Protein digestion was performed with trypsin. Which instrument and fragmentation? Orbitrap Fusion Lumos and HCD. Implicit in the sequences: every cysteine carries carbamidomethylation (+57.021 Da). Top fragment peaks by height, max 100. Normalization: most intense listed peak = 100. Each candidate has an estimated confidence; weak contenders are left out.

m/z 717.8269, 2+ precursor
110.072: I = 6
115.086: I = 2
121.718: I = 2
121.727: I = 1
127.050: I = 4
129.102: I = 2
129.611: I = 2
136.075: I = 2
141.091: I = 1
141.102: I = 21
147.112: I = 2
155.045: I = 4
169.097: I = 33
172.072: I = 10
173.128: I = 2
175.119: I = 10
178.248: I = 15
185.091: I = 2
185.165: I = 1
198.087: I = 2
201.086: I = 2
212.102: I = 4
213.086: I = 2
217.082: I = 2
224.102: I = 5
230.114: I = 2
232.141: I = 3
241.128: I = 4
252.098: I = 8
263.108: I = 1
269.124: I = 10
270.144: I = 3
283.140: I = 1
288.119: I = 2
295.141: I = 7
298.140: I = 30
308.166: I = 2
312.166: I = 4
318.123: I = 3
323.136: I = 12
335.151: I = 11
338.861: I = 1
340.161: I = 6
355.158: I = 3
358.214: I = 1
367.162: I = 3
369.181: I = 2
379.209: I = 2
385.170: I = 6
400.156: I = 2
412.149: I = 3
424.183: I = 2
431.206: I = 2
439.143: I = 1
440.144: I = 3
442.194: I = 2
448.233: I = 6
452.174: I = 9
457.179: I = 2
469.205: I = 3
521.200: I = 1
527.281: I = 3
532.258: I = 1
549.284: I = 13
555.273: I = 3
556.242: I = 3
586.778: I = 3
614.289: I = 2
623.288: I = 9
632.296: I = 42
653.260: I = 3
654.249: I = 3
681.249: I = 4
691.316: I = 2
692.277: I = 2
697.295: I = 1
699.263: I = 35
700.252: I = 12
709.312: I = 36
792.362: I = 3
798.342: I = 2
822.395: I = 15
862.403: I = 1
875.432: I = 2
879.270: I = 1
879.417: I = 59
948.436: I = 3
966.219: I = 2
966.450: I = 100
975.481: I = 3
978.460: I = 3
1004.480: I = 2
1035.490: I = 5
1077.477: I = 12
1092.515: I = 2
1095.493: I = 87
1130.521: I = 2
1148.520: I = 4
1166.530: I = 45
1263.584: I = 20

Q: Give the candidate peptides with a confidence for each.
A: GNPAESGLCTLCR, firm, 99%

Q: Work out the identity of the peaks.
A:
966.45: y8+
1095.49: y9+
879.42: y7+
1166.53: y10+
632.30: y11++
709.31: y5+
169.10: int PA
298.14: int PAE
141.10: int PA-CO
1263.58: y11+
822.40: y6+
549.28: y4+
323.14: b4-NH3+
1077.48: y9-H2O+
335.15: y2+
269.12: b3+
175.12: y1+
172.07: b2+
623.29: y11-H2O++
452.17: b5-NH3+
252.10: b3-NH3+
448.23: y3+
385.17: int PAES
340.16: b4+
155.05: b2-NH3+
1148.52: y10-H2O+
241.13: a3+
312.17: a4+
212.10: int NP
318.12: y2-NH3+
948.44: y8-H2O+
469.21: b5+
556.24: b6+
201.09: int AE
431.21: y3-NH3+
288.12: int AES
217.08: int ES
442.19: int PAESG
283.14: int NPA
532.26: y4-NH3+

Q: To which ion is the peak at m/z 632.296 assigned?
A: m/z 632.296 is labelled y11++, which refers to the last 11 residues (PAESGLCTLCR), charge 2+.

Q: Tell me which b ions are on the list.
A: b2, b3, b4, b5 and b6.

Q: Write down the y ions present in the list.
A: y1, y2, y3, y4, y5, y6, y7, y8, y9, y10 and y11.

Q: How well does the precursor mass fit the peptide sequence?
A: The calculated m/z equals 717.8268; accordingly, the error equals +0.1 ppm.